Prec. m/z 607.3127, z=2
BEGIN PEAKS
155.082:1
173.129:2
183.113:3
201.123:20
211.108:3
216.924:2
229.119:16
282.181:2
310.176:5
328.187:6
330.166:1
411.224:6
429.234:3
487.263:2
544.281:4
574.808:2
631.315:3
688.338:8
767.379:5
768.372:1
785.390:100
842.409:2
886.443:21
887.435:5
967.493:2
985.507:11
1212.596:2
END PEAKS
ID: EVVTPGSGPGTGR (confidence 0.99)
PTMs: none
Chemical formula: C50H84N16O19
Monoisotopic mass: 1212.6099 Da
Explained intensity: 91%
Backbone bonds with an ion: 7 of 12
Annotated peaks: internal PG (155.082), a2 (201.123), b2-H2O (211.108), b2 (229.119), b3-H2O (310.176), b3 (328.187), b4-H2O (411.224), b4 (429.234), y5 (487.263), y6 (544.281), y7 (631.315), y8 (688.338), y9-H2O (767.379), y9-NH3 (768.372), y9 (785.390), y10 (886.443), y11-H2O (967.493), y11 (985.507)

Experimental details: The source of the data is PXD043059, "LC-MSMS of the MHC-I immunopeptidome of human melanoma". This sample is of Homo sapiens origin. Conditions of this sample: extract: MHC class I immunoprecipitated peptides. Digestion protocol: none (no protease). Tandem mass spectra were obtained on orbitrap.